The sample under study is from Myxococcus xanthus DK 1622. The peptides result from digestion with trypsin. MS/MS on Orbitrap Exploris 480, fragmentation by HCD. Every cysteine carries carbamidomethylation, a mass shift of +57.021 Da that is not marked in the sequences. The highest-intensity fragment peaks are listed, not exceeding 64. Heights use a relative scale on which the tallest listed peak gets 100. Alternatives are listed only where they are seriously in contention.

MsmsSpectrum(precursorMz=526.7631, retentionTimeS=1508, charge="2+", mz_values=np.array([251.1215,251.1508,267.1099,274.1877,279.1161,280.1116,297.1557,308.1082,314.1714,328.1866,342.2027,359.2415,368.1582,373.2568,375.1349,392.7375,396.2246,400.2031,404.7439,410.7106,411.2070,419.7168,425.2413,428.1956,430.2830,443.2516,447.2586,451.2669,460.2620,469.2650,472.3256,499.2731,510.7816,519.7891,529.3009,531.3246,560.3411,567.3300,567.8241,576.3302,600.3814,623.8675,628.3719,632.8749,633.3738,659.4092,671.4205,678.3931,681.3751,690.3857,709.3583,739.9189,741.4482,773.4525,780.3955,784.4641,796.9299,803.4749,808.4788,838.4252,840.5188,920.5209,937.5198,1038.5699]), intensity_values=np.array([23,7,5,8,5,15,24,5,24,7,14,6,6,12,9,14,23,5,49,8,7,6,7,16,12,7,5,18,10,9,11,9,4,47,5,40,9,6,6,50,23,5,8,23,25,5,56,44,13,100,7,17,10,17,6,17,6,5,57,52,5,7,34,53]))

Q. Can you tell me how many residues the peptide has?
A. Residues: 9.

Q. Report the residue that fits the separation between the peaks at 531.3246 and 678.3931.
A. The gap is 147.0685, which matches phenylalanine (F), residue mass 147.0684.

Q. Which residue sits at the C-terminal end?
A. Arginine, symbol R.

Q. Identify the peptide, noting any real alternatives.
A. DVCFTAALR
Estimated probability: 0.99

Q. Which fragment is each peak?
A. [(359.2415, "y3"), (430.2830, "y4"), (531.3246, "y5"), (678.3931, "y6"), (838.4252, "y7"), (419.7168, "y7 2+"), (375.1349, "b3"), (410.7106, "y7-H2O 2+"), (411.2070, "y7-NH3 2+")]
Looks chimeric with: VVDLLTEHAQVVVR, charge 3, m/z 526.64; its peaks: y2 274.1877, b3 314.1714, y3 373.2568, y4 472.3256, y5 600.3814, y6 671.4205, y7 808.4788, y8 937.5198, y9 1038.5699